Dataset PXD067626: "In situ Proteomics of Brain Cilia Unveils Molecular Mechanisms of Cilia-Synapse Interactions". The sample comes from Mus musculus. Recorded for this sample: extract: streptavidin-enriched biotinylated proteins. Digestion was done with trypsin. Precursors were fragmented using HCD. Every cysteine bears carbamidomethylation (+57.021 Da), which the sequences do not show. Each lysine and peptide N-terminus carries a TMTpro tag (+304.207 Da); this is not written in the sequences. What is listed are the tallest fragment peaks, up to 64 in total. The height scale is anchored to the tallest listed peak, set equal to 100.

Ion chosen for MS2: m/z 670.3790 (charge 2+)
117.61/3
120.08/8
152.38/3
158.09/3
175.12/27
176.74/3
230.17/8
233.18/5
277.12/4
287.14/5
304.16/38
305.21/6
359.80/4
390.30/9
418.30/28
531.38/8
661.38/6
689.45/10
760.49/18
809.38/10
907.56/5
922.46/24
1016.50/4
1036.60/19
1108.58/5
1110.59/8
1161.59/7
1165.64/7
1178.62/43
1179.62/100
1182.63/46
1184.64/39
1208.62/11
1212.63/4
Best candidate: IISAAFEER
Confidence: 99%
Other contenders: nothing close
Modifications: only the fixed ones; Elemental formula: C54[13C]7H99N13[15N]2O18; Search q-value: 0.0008; Protein match: Vacuolar protein sorting-associated protein 33A (Vps33a, Q9D2N9); Residues: 319-327; Species: Mus musculus; Measured neutral mass: 1338.743 Da
Identified fragments: 120.08 = immonium F | 158.09 = y1-NH3 | 175.12 = y1 | 277.12 = internal FE | 287.14 = y2-NH3 | 304.16 = y2 | 305.21 = whole tag | 390.30 = a1 | 418.30 = b1 | 531.38 = b2 | 661.38 = precursor-H2O++ | 689.45 = b4 | 760.49 = b5 | 809.38 = y7 | 907.56 = b6 | 922.46 = y8 | 1036.60 = b7 | 1165.64 = b8